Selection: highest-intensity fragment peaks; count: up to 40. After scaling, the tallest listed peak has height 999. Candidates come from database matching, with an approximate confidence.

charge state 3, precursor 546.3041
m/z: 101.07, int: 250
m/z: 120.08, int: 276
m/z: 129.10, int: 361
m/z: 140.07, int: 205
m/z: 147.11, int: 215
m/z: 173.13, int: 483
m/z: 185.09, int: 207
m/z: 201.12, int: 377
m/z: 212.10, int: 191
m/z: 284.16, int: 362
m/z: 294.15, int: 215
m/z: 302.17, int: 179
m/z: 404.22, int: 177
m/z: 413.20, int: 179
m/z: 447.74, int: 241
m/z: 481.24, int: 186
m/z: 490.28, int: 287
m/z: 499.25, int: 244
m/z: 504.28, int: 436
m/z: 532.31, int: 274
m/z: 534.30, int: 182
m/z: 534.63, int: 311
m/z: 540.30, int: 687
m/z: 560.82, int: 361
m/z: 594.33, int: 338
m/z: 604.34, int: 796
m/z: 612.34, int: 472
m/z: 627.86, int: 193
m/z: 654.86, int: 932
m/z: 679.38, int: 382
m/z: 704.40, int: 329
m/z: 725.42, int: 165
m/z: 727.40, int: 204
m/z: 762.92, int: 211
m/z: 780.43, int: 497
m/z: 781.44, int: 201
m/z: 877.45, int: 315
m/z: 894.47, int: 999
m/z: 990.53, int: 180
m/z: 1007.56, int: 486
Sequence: QTVTSLLNTFKQEK (confidence 0.99)
Elemental formula: C72H121N19O24; Mass error: +4.4 ppm; Backbone bonds with an ion: 11 of 13; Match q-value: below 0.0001; Precursor neutral mass: 1635.890 Da; Order taken from the database: Q1-T2, Q12-E13
Peak annotations: a(1) (101.07); Imm-F (120.08); y(1)-H2O (129.10); y(1) (147.11); internal TV-CO (173.13); internal TV (201.12); b(2)-H2O (212.10); internal TVT-H2O (284.16); internal TVT (302.17); y(3) (404.22); b(4)-NH3 (413.20); y(7)^2 (447.74); b(5)-H2O (499.25); y(8)^2 (504.28); y(4) (532.31); precursor-H2O^3 (540.30); y(9)^2 (560.82); y(10)^2 (604.34); b(6)-H2O (612.34); y(11)^2 (654.86); y(5) (679.38); y(12)^2 (704.40); b(7)-H2O (725.42); y(6) (780.43); y(7)-NH3 (877.45); y(7) (894.47); y(8)-NH3 (990.53); y(8) (1007.56)

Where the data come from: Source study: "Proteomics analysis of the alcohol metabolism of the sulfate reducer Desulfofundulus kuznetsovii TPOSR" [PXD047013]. The specimen is from Desulfofundulus sp. TPOSR. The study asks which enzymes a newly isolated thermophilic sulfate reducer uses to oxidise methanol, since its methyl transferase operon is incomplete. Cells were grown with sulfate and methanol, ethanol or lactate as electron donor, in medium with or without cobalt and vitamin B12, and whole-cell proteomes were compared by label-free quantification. Proteins were subjected to digestion with trypsin. Fragmentation by HCD; spectra measured on Orbitrap Exploris 480.